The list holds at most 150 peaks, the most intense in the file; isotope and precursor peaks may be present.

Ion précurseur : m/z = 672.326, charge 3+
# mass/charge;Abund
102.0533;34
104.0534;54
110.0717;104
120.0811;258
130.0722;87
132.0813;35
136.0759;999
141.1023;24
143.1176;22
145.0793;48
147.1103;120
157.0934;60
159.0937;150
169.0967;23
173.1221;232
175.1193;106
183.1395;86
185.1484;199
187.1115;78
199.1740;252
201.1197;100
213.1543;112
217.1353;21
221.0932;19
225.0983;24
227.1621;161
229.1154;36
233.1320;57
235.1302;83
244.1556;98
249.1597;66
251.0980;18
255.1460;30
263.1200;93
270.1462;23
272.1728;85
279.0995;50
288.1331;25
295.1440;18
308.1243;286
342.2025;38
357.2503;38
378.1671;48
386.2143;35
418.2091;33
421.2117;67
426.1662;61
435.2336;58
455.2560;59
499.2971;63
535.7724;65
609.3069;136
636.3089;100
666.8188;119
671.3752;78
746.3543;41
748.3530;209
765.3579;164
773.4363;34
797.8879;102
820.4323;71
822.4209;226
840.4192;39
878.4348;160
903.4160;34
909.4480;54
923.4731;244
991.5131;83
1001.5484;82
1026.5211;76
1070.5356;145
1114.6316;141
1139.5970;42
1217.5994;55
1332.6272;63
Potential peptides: {"SGYLVYDFFTGHELNPR": "99%"}
Mods: none | Formula: C94H131N23O27 | Calculated mass: 2013.9585 Da | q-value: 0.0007 | Protein: Delta(14)-sterol reductase LBR (LBR, P23913) | Peptide ends: one end was not made by the enzyme | Order not shown by the fragments: S1-Y3, G11-E13
Fragment annotation: y1 (175.1193), y2 (272.1728), y3 (386.2143), y4 (499.2971), y7 (822.4209), y8 (923.4731), y9 (1070.5356), y9++ (535.7724), y10 (1217.5994), y10++ (609.3069), y11 (1332.6272), y11++ (666.8188), y12++ (748.3530), y13++ (797.8879), b3 (308.1243), b4 (421.2117), y2-NH3 (255.1460), int GY (221.0932), int YD (279.0995), int FF (295.1440), int VYD (378.1671), int YDF (426.1662), Imm-H (110.0717), Imm-F (120.0811), Imm-Y (136.0759)

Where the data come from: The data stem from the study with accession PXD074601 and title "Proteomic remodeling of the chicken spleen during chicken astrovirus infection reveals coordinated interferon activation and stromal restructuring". Sampled organism(s): Gallus gallus. The sample: strain: specific-pathogen-free White Leghorn; material: spleen; time: 4 days post-infection. The proteins were cleaved with trypsin. Spectra were acquired on Q Exactive.